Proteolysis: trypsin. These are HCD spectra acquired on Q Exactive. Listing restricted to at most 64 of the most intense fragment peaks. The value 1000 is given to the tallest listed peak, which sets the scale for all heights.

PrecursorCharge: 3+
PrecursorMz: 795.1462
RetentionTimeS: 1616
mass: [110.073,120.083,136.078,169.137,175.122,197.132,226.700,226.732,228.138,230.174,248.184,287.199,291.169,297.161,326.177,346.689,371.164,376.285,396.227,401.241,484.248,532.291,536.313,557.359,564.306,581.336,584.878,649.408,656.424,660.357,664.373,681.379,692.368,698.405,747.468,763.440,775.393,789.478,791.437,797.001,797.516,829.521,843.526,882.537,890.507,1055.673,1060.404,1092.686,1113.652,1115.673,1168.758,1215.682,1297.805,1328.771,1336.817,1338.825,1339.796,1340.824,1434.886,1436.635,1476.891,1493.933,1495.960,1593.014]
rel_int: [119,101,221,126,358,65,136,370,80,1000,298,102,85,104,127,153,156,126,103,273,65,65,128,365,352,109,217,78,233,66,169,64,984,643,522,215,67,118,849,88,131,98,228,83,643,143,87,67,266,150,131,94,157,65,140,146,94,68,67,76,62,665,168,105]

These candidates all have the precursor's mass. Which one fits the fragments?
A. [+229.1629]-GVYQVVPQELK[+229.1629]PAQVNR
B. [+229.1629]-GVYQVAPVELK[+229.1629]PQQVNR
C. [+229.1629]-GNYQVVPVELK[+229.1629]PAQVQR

[+229.1629]-GNYQVVPVELK[+229.1629]PAQVQR, listed as C. Matching b and y ions: 2 for A, 3 for B and 20 for C.

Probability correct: 0.99
Peak labels:
- cleaved tag, 230.174
- b4, 692.368
- b5, 791.437
- y11, 1493.933
- b6, 890.507
- y6, 698.405
- y11 2+, 747.468
- y1, 175.122
- b3, 564.306
- b2, 401.241
- b11 2+, 843.526
- immonium Y, 136.078
- y8 2+, 584.878
- a5, 763.440
- a4, 664.373
- y9, 1297.805
- y7, 1055.673
- y8, 1168.758
- a3, 536.313
- PVE internal, 326.177
- VP-CO internal, 169.137
- prec-NH3 3+, 789.478
- y12, 1593.014
- PAQ internal, 297.161
- PAQV internal, 396.227
- b1, 287.199
- b9, 1215.682
- y12 2+, 797.001
- QV internal, 228.138
- y9 2+, 649.408
- VP internal, 197.132
- b10, 1328.771
- y6-NH3, 681.379
- y11-NH3, 1476.891